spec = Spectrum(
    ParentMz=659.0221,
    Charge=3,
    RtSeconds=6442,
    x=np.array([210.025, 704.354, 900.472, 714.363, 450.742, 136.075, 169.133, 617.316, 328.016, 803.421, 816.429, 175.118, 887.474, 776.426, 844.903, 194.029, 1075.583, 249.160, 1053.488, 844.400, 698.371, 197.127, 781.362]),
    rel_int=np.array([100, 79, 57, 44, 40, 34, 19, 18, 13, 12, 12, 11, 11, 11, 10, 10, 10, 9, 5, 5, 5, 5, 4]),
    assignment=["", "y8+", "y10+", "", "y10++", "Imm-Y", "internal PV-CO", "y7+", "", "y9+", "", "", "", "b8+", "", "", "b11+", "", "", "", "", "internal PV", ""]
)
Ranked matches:
1. IKATGAAYLDAPVSGGEVGAK: 0.90
Mods: none; Precursor error: +1.1 ppm; Backbone bonds with an ion: 5 of 20; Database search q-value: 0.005

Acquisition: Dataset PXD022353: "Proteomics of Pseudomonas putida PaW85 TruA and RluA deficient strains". The material is from Pseudomonas putida KT2440. Experimental condition: strain: PaW85 (KT2440 isogenic); material: whole cells; genotype: truA deletion; medium: M9 glucose + casamino acids; time: mid-log phase. The peptides come from proteins digested with trypsin. Data were collected on LTQ Orbitrap XL.